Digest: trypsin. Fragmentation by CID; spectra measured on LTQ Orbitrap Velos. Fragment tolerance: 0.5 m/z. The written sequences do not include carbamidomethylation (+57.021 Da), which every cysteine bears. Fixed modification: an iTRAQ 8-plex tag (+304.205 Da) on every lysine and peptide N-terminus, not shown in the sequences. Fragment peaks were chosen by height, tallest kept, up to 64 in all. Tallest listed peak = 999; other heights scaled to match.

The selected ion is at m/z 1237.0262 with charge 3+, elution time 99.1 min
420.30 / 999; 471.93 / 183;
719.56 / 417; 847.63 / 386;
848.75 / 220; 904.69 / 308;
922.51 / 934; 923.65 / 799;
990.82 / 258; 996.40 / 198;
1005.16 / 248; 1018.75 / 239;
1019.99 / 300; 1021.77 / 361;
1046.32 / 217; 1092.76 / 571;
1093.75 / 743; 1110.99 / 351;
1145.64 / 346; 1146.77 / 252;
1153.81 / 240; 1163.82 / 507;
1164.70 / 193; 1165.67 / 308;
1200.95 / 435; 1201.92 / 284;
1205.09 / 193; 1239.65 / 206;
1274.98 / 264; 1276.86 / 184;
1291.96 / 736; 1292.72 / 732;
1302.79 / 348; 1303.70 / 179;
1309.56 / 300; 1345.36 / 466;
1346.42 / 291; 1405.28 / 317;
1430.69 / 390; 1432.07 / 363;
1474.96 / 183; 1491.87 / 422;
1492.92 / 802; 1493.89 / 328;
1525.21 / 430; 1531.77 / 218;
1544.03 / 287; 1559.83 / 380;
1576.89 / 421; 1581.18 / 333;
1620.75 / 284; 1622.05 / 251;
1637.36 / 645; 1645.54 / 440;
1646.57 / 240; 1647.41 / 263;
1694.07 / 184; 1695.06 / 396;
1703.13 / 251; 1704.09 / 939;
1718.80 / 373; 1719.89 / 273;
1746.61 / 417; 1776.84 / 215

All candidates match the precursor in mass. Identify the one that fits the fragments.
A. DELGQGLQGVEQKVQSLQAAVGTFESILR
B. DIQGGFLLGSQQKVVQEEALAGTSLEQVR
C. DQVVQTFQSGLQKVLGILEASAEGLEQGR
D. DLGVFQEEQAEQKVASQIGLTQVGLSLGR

The peptide is DELGQGLQGVEQKVQSLQAAVGTFESILR (A).

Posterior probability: 90%
Matched peaks: y8 = 922.51; y9 = 1021.77; y10 = 1092.76; y11 = 1163.82; y12 = 1291.96; y14 = 1491.87; y16 = 1718.80; y19++ = 1205.09; y24++ = 1432.07; y27++ = 1581.18; y28++ = 1645.54; b1 = 420.30; b4 = 719.56; b5 = 847.63; b6 = 904.69; b8 = 1145.64; b11 = 1430.69; b13++ = 996.40; b19++ = 1309.56; y14-NH3 = 1474.96; b17-H2O++ = 1200.95; b5 M+1 = 848.75; b8 M+1 = 1146.77; y11 M+1 = 1164.70; y16 M+1 = 1719.89